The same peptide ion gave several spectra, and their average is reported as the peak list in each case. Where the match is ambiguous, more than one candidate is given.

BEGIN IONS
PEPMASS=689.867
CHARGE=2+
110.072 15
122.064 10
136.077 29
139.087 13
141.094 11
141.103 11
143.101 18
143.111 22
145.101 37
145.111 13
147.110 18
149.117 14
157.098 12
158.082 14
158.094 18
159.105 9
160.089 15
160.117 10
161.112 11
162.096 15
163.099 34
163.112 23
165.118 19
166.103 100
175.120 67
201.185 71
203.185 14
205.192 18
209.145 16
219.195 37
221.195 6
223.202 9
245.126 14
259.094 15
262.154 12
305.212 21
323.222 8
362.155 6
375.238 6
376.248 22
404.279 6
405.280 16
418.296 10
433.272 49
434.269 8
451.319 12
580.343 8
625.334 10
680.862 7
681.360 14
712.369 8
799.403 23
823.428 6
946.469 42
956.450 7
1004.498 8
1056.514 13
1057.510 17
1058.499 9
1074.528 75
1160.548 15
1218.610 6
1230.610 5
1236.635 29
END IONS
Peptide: (+304.21)-QFSSSYLSR
Confidence: confident, 99%
Modified residues: an iTRAQ 8-plex tag on the N-terminus; Molecular formula: C54[13C]7H95N16[15N]O19; Theoretical neutral mass: 1377.7195 Da; Explained intensity: 30%; Bonds covered: 7 of 8; Residues whose order the peaks leave open: S5-Y6
Fragment annotation:
136.077 imm(Y)
158.094 y1-NH3
175.120 y1
245.126 y2-NH3
262.154 y2
305.212 cleaved tag
375.238 y3
405.280 a1
433.272 b1
434.269 b1 13C
580.343 b2
625.334 y5
680.862 parent-H2O++
681.360 parent-NH3++
712.369 y6
799.403 y7
823.428 b5-H2O
946.469 y8
1004.498 b6

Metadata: Sample origin: Escherichia coli. Fragmentation | HCD.